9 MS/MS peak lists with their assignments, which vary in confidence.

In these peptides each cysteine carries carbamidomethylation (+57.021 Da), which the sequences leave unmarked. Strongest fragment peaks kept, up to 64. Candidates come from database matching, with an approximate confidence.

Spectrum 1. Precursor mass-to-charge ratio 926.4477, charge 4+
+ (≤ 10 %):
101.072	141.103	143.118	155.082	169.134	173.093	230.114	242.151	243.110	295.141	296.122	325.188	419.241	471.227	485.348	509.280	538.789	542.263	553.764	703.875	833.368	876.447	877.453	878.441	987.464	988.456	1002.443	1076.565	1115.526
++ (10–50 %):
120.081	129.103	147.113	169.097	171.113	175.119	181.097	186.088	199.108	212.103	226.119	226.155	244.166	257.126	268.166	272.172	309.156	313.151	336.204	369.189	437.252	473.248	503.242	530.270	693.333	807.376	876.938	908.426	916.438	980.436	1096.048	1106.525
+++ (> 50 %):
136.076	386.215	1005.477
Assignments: none
Best match: unassigned

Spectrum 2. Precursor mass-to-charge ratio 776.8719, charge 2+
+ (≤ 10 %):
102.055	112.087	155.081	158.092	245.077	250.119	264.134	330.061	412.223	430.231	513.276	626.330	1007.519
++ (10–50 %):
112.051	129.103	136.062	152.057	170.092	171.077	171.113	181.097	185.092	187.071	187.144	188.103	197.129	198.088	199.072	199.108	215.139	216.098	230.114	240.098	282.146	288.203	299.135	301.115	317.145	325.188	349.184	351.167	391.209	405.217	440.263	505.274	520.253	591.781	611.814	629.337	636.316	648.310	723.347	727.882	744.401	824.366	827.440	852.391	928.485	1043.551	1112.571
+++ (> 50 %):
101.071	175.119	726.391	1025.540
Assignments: y1 at 175.12, y2 at 288.20, y7 at 824.37, b2 at 215.14, b4 at 430.23, y1-NH3 at 158.09, y6-H3PO4 at 629.34, y7-H3PO4 at 726.39, y8-H3PO4 at 827.44, y9-H3PO4 at 928.49, y10-H3PO4 at 1025.54, y10-H3PO4++ at 513.28, y11-H3PO4 at 1112.57, b2-H2O at 197.13, b3-H2O at 325.19, b4-H2O at 412.22, a2 at 187.14, p-H3PO4++ at 727.88, int. PSN at 299.14, int. TQS at 317.15, immonium Q at 101.07, immonium R-NH3 at 112.09
Best match: LTQSPTTPSNAS(ph)IR (prob. 0.50); or LTQSPTTPS(ph)NASIR (prob. 0.35); or LTQSPTT(ph)PSNASIR (prob. 0.10)

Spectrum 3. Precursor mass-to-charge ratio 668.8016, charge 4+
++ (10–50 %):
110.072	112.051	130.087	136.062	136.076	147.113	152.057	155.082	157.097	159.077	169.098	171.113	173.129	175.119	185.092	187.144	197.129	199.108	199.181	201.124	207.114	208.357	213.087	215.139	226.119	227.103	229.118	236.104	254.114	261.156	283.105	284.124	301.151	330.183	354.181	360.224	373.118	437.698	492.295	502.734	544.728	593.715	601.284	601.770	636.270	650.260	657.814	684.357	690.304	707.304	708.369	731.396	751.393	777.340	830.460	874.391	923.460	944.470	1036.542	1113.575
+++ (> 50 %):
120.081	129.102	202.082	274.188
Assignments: none
Best match: none found

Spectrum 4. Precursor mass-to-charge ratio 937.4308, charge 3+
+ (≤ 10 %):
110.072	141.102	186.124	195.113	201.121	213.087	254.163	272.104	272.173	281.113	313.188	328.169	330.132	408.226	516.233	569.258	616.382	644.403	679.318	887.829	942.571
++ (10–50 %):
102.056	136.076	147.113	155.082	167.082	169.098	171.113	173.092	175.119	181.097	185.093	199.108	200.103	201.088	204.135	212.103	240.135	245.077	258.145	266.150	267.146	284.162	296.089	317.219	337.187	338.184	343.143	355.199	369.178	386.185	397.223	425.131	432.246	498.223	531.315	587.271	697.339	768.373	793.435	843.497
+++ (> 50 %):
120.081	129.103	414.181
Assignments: none
Best match: unidentified

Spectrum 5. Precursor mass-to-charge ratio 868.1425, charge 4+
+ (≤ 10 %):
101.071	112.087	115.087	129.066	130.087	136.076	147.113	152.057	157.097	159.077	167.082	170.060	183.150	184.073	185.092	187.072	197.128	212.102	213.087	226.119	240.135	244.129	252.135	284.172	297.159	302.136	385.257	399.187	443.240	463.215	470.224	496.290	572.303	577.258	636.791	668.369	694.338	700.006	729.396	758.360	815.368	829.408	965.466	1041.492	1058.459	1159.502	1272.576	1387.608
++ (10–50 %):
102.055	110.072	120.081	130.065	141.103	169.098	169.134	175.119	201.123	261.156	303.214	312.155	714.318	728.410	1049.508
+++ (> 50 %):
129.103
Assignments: none
Best match: no peptide assigned

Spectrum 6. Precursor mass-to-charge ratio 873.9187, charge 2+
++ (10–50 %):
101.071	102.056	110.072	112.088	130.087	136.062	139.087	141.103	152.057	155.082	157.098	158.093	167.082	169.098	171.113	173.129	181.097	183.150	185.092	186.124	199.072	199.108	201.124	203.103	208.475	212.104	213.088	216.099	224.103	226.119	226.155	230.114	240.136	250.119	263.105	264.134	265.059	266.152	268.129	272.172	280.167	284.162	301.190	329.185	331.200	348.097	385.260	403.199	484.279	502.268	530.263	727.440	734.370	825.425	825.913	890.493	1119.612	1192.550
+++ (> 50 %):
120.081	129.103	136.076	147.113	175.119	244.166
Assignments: y1 at 147.11, y2 at 244.17, y3 at 331.20, y7 at 727.44, y8 at 890.49, y10 at 1119.61, b2 at 265.06, y1-H2O at 129.10, y1-NH3 at 130.09, y2-H2O at 226.16, b2-H3PO4 at 167.08, b3-H3PO4 at 268.13, b3-H2O at 348.10, b5-H3PO4 at 530.26, int. PSV-H2O at 266.15, int. PSV at 284.16, int. VTQ at 329.19, int. PSVLS at 484.28, immonium Q at 101.07, immonium Y at 136.08
Best match: S(ph)PTYVTQYPSVLSPK (prob. 0.95)
Calculated mass: 1745.8277 Da | Precursor error: -2.8 ppm | Backbone bonds with an ion: 7 of 14 | Residues whose order the peaks leave open: S1-P2, T3-V5, T6-Q7, P9-L12

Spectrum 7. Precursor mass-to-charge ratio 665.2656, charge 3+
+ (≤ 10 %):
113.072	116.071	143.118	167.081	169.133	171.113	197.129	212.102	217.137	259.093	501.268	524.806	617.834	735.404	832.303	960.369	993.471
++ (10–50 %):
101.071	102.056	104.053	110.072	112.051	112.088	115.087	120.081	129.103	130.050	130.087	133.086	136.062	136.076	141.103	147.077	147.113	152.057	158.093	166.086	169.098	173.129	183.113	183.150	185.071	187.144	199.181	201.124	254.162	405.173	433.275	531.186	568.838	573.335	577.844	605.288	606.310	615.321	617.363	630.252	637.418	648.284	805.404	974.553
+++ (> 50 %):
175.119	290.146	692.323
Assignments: y1 at 175.12, y2 at 290.15, y3 at 405.17, y5 at 605.29, y6 at 692.32, y7 at 805.40, y9 at 993.47, y1-NH3 at 158.09, b6-H3PO4 at 531.19, b7-H3PO4 at 630.25, b11-H3PO4 at 960.37, immonium M at 104.05, immonium R-NH3 at 112.09
Best match: ASMS(ph)GDVSDAGMISSLDDR (prob. 0.50); or AS(ph)MSGDVSDAGMISSLDDR (prob. 0.40); or ASMSGDVS(ph)DAGMISSLDDR (prob. 0.10)

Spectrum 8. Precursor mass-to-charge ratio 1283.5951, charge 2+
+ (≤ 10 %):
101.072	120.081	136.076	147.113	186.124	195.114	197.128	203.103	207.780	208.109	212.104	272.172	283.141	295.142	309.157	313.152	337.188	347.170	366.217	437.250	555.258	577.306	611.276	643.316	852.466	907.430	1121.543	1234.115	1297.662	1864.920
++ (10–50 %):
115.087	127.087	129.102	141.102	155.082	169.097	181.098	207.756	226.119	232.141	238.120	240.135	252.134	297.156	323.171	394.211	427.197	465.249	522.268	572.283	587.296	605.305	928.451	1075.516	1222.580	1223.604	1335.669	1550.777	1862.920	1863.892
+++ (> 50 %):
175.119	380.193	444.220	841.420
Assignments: y1 at 175.12, y3 at 347.17, y4 at 444.22, y5 at 572.28, y6 at 643.32, y8 at 841.42, y9 at 928.45, y10 at 1075.52, y11 at 1222.58, y12 at 1335.67, y14 at 1550.78, y17 at 1862.92, b2 at 155.08, b3 at 226.12, b4 at 323.17, b5 at 394.21, b6 at 465.25, b7 at 522.27, y4-NH3 at 427.20, y5-NH3 at 555.26, y22-H3PO4++ at 1121.54, b3-H2O at 208.11, b8-H3PO4 at 605.31, a2 at 127.09, a5 at 366.22, a6 at 437.25, p-H3PO4++ at 1234.12, int. PA-CO at 141.10, int. PA at 169.10, int. APA at 240.14, int. QPG at 283.14, int. FF at 295.14, int. AQP at 297.16, int. PSQ at 313.15, int. PAPA at 337.19, immonium Q at 101.07, immonium F at 120.08
Best match: GPAPAAGT(ph)PSQSQLFFSPTAQPGDR with an M+1 precursor (prob. 0.98)
Calculated mass: 2564.1697 Da | Backbone bonds with an ion: 18 of 24 | Residues whose order the peaks leave open: G1-P2, P9-Q11, S12-Q13, P18-T19, G23-D24

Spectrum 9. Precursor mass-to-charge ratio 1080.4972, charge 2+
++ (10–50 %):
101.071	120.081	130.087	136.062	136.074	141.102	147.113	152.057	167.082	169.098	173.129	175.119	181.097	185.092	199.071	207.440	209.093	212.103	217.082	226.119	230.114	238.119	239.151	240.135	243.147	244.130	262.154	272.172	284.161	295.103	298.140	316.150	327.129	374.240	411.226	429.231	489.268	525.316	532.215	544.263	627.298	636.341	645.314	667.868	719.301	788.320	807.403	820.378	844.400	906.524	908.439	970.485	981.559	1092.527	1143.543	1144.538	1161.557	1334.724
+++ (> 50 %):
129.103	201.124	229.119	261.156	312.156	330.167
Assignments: y1 at 147.11, y2 at 261.16, y3 at 374.24, y4 at 489.27, y5 at 636.34, y7 at 807.40, y10 at 1092.53, b2 at 229.12, b3 at 330.17, b4 at 429.23, b5 at 544.26, b6 at 645.31, y1-H2O at 129.10, y1-NH3 at 130.09, y2-H2O at 243.15, y2-NH3 at 244.13, y11-H3PO4 at 1161.56, b3-H2O at 312.16, b4-H2O at 411.23, b6-H2O at 627.30, b9-H3PO4 at 970.49, a2 at 201.12, int. PS-H2O at 167.08, int. PS at 185.09, int. DT-H2O at 199.07, int. TQ-H2O at 212.10, int. DT at 217.08, int. TQ at 230.11, int. TVD-H2O at 298.14, int. TVD at 316.15, immonium Q at 101.07, immonium F at 120.08, y2 iso1 at 262.15
Best match: DLTVDTQKS(ph)PSTGNFDINK (prob. 0.99)
Calculated mass: 2158.9784 Da | Precursor error: +0.7 ppm | Backbone bonds with an ion: 12 of 18 | Residues whose order the peaks leave open: D1-L2, Q7-S9, P10-T12, G13-N14

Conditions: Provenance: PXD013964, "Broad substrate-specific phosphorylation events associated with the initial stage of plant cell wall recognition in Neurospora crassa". Sample organism: Neurospora crassa. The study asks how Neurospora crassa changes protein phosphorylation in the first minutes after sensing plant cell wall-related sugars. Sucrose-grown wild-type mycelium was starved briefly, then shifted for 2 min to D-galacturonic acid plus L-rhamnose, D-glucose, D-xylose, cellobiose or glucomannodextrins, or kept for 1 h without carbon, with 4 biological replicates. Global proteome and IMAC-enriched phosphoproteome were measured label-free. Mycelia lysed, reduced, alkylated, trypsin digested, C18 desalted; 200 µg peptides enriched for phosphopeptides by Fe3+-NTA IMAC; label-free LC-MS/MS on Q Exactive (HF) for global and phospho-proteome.